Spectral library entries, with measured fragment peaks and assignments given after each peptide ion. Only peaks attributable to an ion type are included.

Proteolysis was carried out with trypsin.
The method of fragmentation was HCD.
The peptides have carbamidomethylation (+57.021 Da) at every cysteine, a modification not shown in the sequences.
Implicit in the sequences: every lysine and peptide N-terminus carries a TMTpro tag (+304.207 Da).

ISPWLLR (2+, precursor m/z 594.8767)
112.087 = 6.9 (imm. R-NH3)
158.093 = 15.2 (y_1-NH3)
159.092 = 17.1 (imm. W)
175.119 = 100.0 (y_1)
271.176 = 13.2 (y_2-NH3)
288.203 = 9.2 (y_2)
305.215 = 17.5 (cleaved tag)
371.172 = 26.2 (int(SPW))
384.261 = 10.4 (y_3-NH3)
390.304 = 14.5 (a_1)
397.224 = 32.7 (int(PWL))
401.288 = 7.4 (y_3)
418.299 = 37.8 (b_1)
484.256 = 16.9 (int(SPWL))
487.320 = 15.0 (b_2-H2O)
505.331 = 46.1 (b_2)
510.308 = 7.5 (int(PWLL))
667.394 = 18.3 (y_5-NH3)
684.420 = 19.9 (y_5)
754.426 = 11.6 (y_6-NH3)
760.469 = 17.9 (a_4)
771.451 = 24.2 (y_6)
788.463 = 45.6 (b_4)
873.556 = 5.7 (a_5)
901.549 = 18.0 (b_5)
Chance of being right: 98%

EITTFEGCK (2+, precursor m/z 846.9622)
120.081 = 4.7 (imm. F)
305.215 = 38.4 (cleaved tag)
406.263 = 19.2 (a_1)
434.258 = 100.0 (b_1)
451.321 = 42.4 (y_1)
519.347 = 12.4 (a_2)
547.342 = 49.4 (b_2)
611.351 = 22.3 (y_2)
630.379 = 5.5 (b_3-H2O)
648.389 = 34.8 (b_3)
668.373 = 70.8 (y_3)
721.442 = 5.2 (a_4)
731.427 = 17.1 (b_4-H2O)
749.437 = 29.4 (b_4)
779.404 = 6.3 (y_4-H2O)
797.416 = 32.7 (y_4)
837.954 = 7.4 (precursor-H2O²⁺)
868.510 = 11.1 (a_5)
878.495 = 14.9 (b_5-H2O)
896.506 = 21.1 (b_5)
944.483 = 27.8 (y_5)
997.553 = 6.5 (a_6)
1025.550 = 40.8 (b_6)
1045.532 = 24.8 (y_6)
1082.571 = 11.6 (b_7)
1146.580 = 33.4 (y_7)
1214.605 = 6.8 (a_8)
1242.597 = 10.5 (b_8)
1259.665 = 18.3 (y_8)
Chance of being right: 99%

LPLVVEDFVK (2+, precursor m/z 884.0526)
120.081 = 2.2 (imm. F)
183.150 = 5.1 (int(PL-CO))
211.144 = 9.4 (int(PL))
305.215 = 27.3 (cleaved tag)
310.213 = 10.4 (int(PLV))
344.145 = 1.7 (int(VED))
390.304 = 39.0 (a_1)
409.281 = 3.4 (int(PLVV))
418.299 = 100.0 (b_1)
443.214 = 1.5 (int(VVED))
451.320 = 36.5 (y_1)
515.351 = 3.1 (b_2)
538.322 = 2.5 (int(PLVVE))
550.389 = 12.9 (y_2)
600.442 = 4.3 (a_3)
628.436 = 13.9 (b_3)
653.351 = 6.4 (int(PLVVED))
697.457 = 19.1 (y_3)
699.509 = 2.9 (a_4)
727.504 = 15.1 (b_4)
812.484 = 9.6 (y_4)
826.574 = 6.9 (b_5)
923.516 = 1.7 (y_5-H2O)
941.527 = 12.0 (y_5)
955.615 = 4.0 (b_6)
1040.596 = 11.7 (y_6)
1070.643 = 9.7 (b_7)
1139.665 = 6.2 (y_7)
1217.708 = 4.4 (b_8)
1252.747 = 1.6 (y_8)
1316.784 = 3.7 (b_9)
1331.796 = 1.7 (y_9-H2O)
1349.801 = 26.0 (y_9)
Chance of being right: 99%

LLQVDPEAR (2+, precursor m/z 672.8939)
101.072 = 1.9 (imm. Q)
102.055 = 1.5 (imm. E)
112.087 = 1.8 (imm. R-NH3)
158.093 = 2.9 (y_1-NH3)
175.119 = 14.4 (y_1)
199.108 = 1.9 (int(PE-CO))
227.103 = 5.1 (int(PE))
229.130 = 3.2 (y_2-NH3)
242.150 = 1.5 (int(LQ))
246.156 = 32.5 (y_2)
298.140 = 3.5 (int(PEA))
305.215 = 13.2 (cleaved tag)
390.304 = 6.6 (a_1)
418.299 = 18.1 (b_1)
454.242 = 2.2 (y_4-H2O)
455.225 = 7.6 (y_4-NH3)
472.252 = 100.0 (y_4)
531.383 = 8.0 (b_2)
659.442 = 8.8 (b_3)
758.510 = 3.8 (b_4)
814.408 = 1.7 (y_7)
873.538 = 21.5 (b_5)
927.485 = 2.7 (y_8)
1099.629 = 1.6 (b_7)
Chance of being right: 99%